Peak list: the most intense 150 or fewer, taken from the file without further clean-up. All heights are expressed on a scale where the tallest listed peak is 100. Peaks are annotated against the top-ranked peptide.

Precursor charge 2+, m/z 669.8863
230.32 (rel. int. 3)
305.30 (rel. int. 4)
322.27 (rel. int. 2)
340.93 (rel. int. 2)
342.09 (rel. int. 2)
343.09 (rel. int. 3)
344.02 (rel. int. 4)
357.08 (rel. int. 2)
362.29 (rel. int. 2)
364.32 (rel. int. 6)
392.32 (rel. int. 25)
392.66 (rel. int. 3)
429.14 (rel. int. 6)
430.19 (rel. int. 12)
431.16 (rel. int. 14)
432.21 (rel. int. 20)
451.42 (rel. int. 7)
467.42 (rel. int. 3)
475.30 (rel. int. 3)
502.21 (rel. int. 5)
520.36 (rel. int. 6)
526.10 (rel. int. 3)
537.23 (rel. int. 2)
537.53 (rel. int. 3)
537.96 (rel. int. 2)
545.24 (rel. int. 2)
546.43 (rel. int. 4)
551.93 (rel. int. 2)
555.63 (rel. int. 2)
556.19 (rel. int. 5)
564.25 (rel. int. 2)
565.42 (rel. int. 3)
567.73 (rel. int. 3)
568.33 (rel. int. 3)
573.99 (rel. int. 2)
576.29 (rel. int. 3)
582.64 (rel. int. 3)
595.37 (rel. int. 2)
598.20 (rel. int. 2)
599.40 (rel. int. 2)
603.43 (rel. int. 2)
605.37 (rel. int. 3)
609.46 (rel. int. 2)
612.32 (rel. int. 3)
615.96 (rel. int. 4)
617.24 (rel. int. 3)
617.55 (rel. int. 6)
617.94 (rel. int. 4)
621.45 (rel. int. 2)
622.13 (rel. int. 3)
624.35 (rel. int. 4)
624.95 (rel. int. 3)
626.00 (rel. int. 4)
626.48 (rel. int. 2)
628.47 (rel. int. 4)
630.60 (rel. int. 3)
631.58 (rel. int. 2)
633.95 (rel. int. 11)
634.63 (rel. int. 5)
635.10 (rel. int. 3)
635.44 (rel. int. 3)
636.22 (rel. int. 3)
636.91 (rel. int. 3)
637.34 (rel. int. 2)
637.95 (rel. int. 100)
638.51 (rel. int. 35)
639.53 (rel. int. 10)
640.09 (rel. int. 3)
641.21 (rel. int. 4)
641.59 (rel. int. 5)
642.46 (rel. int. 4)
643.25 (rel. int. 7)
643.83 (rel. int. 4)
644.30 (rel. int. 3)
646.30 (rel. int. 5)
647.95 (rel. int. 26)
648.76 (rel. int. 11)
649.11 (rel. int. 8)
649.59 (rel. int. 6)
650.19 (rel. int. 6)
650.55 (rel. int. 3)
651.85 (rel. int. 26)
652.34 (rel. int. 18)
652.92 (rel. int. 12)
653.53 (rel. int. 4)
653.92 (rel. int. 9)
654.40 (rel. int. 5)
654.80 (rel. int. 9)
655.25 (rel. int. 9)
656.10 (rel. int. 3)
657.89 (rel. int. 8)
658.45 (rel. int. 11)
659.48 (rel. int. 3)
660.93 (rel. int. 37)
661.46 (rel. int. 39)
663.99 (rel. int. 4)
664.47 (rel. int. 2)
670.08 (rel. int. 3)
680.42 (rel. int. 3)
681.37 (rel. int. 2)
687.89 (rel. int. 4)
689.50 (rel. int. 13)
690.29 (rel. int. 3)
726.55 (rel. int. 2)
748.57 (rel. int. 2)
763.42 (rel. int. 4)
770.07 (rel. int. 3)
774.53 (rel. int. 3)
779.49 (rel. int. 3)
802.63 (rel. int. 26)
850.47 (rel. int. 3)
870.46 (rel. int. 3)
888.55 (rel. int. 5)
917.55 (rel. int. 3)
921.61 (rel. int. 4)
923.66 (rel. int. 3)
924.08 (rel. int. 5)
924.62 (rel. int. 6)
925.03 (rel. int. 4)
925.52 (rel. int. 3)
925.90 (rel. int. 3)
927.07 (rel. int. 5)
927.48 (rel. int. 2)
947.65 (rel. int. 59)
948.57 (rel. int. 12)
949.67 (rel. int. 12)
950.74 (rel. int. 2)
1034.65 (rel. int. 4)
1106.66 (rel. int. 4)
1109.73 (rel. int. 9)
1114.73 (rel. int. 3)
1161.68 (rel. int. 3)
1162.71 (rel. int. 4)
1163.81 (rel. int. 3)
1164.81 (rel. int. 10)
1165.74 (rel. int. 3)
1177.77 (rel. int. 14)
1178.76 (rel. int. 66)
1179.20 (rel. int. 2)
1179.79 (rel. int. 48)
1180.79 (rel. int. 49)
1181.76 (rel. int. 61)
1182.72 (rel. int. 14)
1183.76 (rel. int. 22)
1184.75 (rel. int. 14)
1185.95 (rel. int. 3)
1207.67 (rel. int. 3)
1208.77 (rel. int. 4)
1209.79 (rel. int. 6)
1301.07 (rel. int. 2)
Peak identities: a1 at 364.32, b1 at 392.32, y4-17 at 520.36, p-18^2 at 660.93, b4 at 689.50, b5 at 802.63, y8 at 947.65, y8 isotope at 948.57, b6 at 949.67, b6 isotope at 950.74, b8 at 1164.81, b8 isotope at 1165.74
Proposed sequence: [+304.2071]-SPSLIFTNR - 0.98
Calculated mass: 1337.7628 Da
Mass error: -3.5 ppm
Explained intensity: 17%
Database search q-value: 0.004
Organism: Homo sapiens
Measured neutral mass: 1337.758 Da
Residues whose order the peaks leave open: P2-L4, T7-N8

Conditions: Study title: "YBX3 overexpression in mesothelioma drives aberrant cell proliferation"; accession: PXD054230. In terms of species, the sample is from Homo sapiens. Conditions of this sample: material: cultured cells; extract: OOPS interface (RNA-bound proteins); mixed conditions: mesothelioma patient-derived cell lines 7T, 8T, 13T and healthy primary control cells. Digestion protease: trypsin. Data were collected with CID fragmentation on Orbitrap Fusion Lumos. Expect fragment mass errors of up to 0.5 m/z.